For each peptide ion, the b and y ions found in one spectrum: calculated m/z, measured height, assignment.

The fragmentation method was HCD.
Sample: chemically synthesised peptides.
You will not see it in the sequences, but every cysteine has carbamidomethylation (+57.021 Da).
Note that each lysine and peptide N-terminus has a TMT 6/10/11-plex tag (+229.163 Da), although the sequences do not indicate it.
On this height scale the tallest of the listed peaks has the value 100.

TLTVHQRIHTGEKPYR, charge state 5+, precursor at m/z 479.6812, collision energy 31
-----
175.119 : 29 <y(1)>
331.218 : 16 <b(1)>
391.242 : 5 <b(5)²⁺>
396.750 : 7 <y(4)²⁺>
435.235 : 5 <y(3)>
443.921 : 4 <y(9)³⁺>
444.302 : 29 <b(2)>
455.271 : 3 <b(6)²⁺>
489.782 : 15 <y(6)²⁺>
495.954 : 7 <y(10)³⁺>
533.322 : 12 <b(7)²⁺>
534.969 : 4 <b(12)³⁺>
538.641 : 52 <y(11)³⁺>
540.306 : 27 <y(7)²⁺>
545.350 : 45 <b(3)>
584.327 : 100 <y(12)³⁺>
608.835 : 4 <y(8)²⁺>
617.350 : 23 <y(13)³⁺>
644.418 : 20 <b(4)>
651.032 : 9 <y(14)³⁺>
658.393 : 7 <b(9)²⁺>
665.377 : 7 <y(9)²⁺>
688.727 : 4 <y(15)³⁺>
-----

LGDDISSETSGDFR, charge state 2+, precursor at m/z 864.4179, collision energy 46
-----
175.119 : 37 <y(1)>
322.187 : 100 <y(2)>
343.254 : 11 <b(1)>
400.276 : 5 <b(2)>
494.236 : 2 <y(4)>
515.303 : 18 <b(3)>
581.268 : 2 <y(5)>
630.330 : 47 <b(4)>
682.315 : 4 <y(6)>
743.414 : 5 <b(5)>
830.446 : 4 <b(6)>
917.478 : 2 <b(7)>
985.422 : 1 <y(9)>
1046.520 : 1 <b(8)>
1098.506 : 3 <y(10)>
1213.533 : 1 <y(11)>
-----

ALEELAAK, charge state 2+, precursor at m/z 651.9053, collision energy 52
-----
301.207 : 100 <b(1)>
376.276 : 20 <y(1)>
414.291 : 34 <b(2)>
447.313 : 13 <y(2)>
518.350 : 7 <y(3)>
543.334 : 42 <b(3)>
631.434 : 3 <y(4)>
672.377 : 32 <b(4)>
785.461 : 5 <b(5)>
856.498 : 1 <b(6)>
-----

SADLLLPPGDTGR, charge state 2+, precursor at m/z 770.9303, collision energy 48
-----
175.119 : 23 <y(1)>
232.140 : 5 <y(2)>
317.202 : 14 <b(1)>
333.188 : 48 <y(3)>
388.239 : 7 <b(2)>
448.215 : 2 <y(4)>
503.266 : 100 <b(3)>
505.237 : 2 <y(5)>
602.289 : 4 <y(6)>
616.350 : 34 <b(4)>
699.342 : 10 <y(7)>
729.434 : 13 <b(5)>
812.426 : 2 <y(8)>
842.518 : 1 <b(6)>
1038.594 : 3 <y(10)>
-----

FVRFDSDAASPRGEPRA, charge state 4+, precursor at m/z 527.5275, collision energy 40
-----
229.130 : 5 <y(6)³⁺>
316.708 : 14 <b(3)²⁺>
343.209 : 100 <y(3)>
377.239 : 20 <b(1)>
391.717 : 6 <y(7)²⁺>
435.233 : 4 <y(8)²⁺>
447.755 : 56 <b(5)²⁺>
470.752 : 27 <y(9)²⁺>
476.307 : 15 <b(2)>
491.271 : 5 <b(6)²⁺>
506.270 : 39 <y(10)²⁺>
526.946 : 8 <b(12)³⁺>
529.273 : 15 <y(5)>
545.953 : 5 <b(13)³⁺>
548.785 : 88 <b(7)²⁺>
563.784 : 12 <y(11)²⁺>
584.303 : 38 <b(8)²⁺>
588.967 : 61 <b(14)³⁺>
607.300 : 26 <y(12)²⁺>
619.822 : 30 <b(9)²⁺>
621.318 : 7 <b(15)³⁺>
663.338 : 15 <b(10)²⁺>
664.813 : 11 <y(13)²⁺>
738.347 : 7 <y(14)²⁺>
-----

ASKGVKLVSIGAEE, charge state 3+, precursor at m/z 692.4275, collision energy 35
-----
148.060 : 100 <y(1)>
277.103 : 52 <y(2)>
301.207 : 39 <b(1)>
348.140 : 13 <y(3)>
373.252 : 30 <b(3)²⁺>
388.239 : 9 <b(2)>
401.763 : 13 <b(4)²⁺>
405.162 : 22 <y(4)>
451.297 : 30 <b(5)²⁺>
518.246 : 13 <y(5)>
605.278 : 13 <y(6)>
629.926 : 52 <b(6)²⁺>
736.002 : 83 <b(8)²⁺>
745.497 : 4 <b(3)>
779.518 : 96 <b(9)²⁺>
836.060 : 26 <b(10)²⁺>
864.571 : 83 <b(11)²⁺>
888.038 : 17 <y(13)²⁺>
900.090 : 57 <b(12)²⁺>
964.611 : 26 <b(13)²⁺>
-----

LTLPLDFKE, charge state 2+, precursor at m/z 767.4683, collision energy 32
-----
343.254 : 43 <b(1)>
444.302 : 45 <b(2)>
489.279 : 4 <y(6)²⁺>
505.318 : 11 <y(2)>
545.821 : 1 <y(7)²⁺>
557.386 : 76 <b(3)>
652.387 : 72 <y(3)>
654.439 : 1 <b(4)>
693.942 : 30 <b(8)²⁺>
880.498 : 4 <y(5)>
882.550 : 51 <b(6)>
977.551 : 100 <y(6)>
1029.618 : 3 <b(7)>
1090.635 : 16 <y(7)>
1191.682 : 31 <y(8)>
-----

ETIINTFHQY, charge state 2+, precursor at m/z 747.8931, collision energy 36
-----
182.081 : 11 <y(1)>
310.140 : 9 <y(2)>
359.213 : 18 <b(1)>
447.199 : 27 <y(3)>
460.260 : 41 <b(2)>
573.345 : 96 <b(3)>
593.327 : 11 <b(8)²⁺>
657.356 : 11 <b(9)²⁺>
686.429 : 89 <b(4)>
800.472 : 89 <b(5)>
901.519 : 100 <b(6)>
1048.588 : 51 <b(7)>
-----

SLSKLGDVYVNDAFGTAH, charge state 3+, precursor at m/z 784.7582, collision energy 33
-----
156.077 : 100 <y(1)>
227.114 : 21 <y(2)>
317.202 : 3 <b(1)>
328.162 : 5 <y(3)>
385.183 : 10 <y(4)>
430.286 : 2 <b(2)>
437.792 : 3 <b(4)²⁺>
494.334 : 4 <b(5)²⁺>
517.318 : 1 <b(3)>
522.845 : 2 <b(6)²⁺>
532.251 : 5 <y(5)>
580.358 : 50 <b(7)²⁺>
603.289 : 5 <y(6)>
629.892 : 26 <b(8)²⁺>
711.424 : 34 <b(9)²⁺>
760.958 : 19 <b(10)²⁺>
817.980 : 8 <b(11)²⁺>
832.358 : 2 <y(8)>
875.493 : 46 <b(12)²⁺>
911.012 : 30 <b(13)²⁺>
984.546 : 7 <b(14)²⁺>
1013.057 : 5 <b(15)²⁺>
1063.580 : 5 <b(16)²⁺>
1099.099 : 9 <b(17)²⁺>
1159.709 : 4 <b(7)>
1193.559 : 1 <y(11)>
1258.777 : 1 <b(8)>
1421.840 : 1 <b(9)>
-----

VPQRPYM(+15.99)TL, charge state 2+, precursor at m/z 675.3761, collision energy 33
-----
233.150 : 5 <y(2)>
329.239 : 100 <b(1)>
355.729 : 8 <b(4)²⁺>
380.185 : 2 <y(3)>
485.787 : 2 <b(6)²⁺>
511.260 : 2 <y(8)²⁺>
554.350 : 3 <b(3)>
559.305 : 4 <b(7)²⁺>
609.829 : 5 <b(8)²⁺>
640.301 : 5 <y(5)>
710.451 : 4 <b(4)>
1021.514 : 35 <y(8)>
-----

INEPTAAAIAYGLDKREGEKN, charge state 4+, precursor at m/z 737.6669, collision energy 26
-----
343.254 : 5 <b(1)>
440.266 : 100 <y(7)³⁺>
586.340 : 7 <b(3)>
589.665 : 2 <y(11)³⁺>
613.344 : 5 <y(12)³⁺>
651.039 : 7 <y(13)³⁺>
659.896 : 5 <y(7)²⁺>
674.718 : 5 <y(14)³⁺>
698.397 : 5 <y(15)³⁺>
722.076 : 2 <y(16)³⁺>
788.109 : 5 <y(18)³⁺>
802.462 : 10 <y(10)²⁺>
883.994 : 10 <y(11)²⁺>
919.512 : 12 <y(12)²⁺>
976.054 : 5 <y(13)²⁺>
997.552 : 5 <b(8)>
1047.091 : 2 <y(15)²⁺>
-----

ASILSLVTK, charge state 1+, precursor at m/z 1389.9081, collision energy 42
-----
301.207 : 38 <b(1)>
376.276 : 20 <y(1)>
388.239 : 100 <b(2)>
477.323 : 22 <y(2)>
501.323 : 69 <b(3)>
576.392 : 7 <y(3)>
614.407 : 55 <b(4)>
701.440 : 56 <b(5)>
814.524 : 12 <b(6)>
913.592 : 6 <b(7)>
-----

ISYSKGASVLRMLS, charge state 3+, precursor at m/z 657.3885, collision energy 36
-----
106.050 : 6 <y(1)>
219.134 : 10 <y(2)>
343.254 : 80 <b(1)>
430.286 : 20 <b(2)>
519.323 : 30 <b(5)²⁺>
547.834 : 16 <b(6)²⁺>
583.353 : 30 <b(7)²⁺>
593.350 : 12 <b(3)>
619.360 : 8 <y(5)>
626.869 : 70 <b(8)²⁺>
645.892 : 10 <y(10)²⁺>
676.403 : 100 <b(9)²⁺>
680.382 : 8 <b(4)>
689.408 : 26 <y(11)²⁺>
718.428 : 8 <y(6)>
732.945 : 30 <b(10)²⁺>
770.940 : 10 <y(12)²⁺>
805.460 : 16 <y(7)>
814.456 : 100 <y(13)²⁺>
876.497 : 10 <y(8)>
933.519 : 16 <y(9)>
-----

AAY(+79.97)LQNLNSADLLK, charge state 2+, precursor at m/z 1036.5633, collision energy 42
-----
301.207 : 90 <b(1)>
372.244 : 100 <b(2)>
376.276 : 99 <y(1)>
489.360 : 33 <y(2)>
602.444 : 41 <y(3)>
615.274 : 69 <b(3)>
717.471 : 12 <y(4)>
728.358 : 21 <b(4)>
788.508 : 7 <y(5)>
856.417 : 18 <b(5)>
875.540 : 7 <y(6)>
970.460 : 17 <b(6)>
989.583 : 6 <y(7)>
1083.544 : 3 <b(7)>
1102.667 : 3 <y(8)>
1197.587 : 3 <b(8)>
1216.710 : 3 <y(9)>
1470.683 : 2 <b(11)>
-----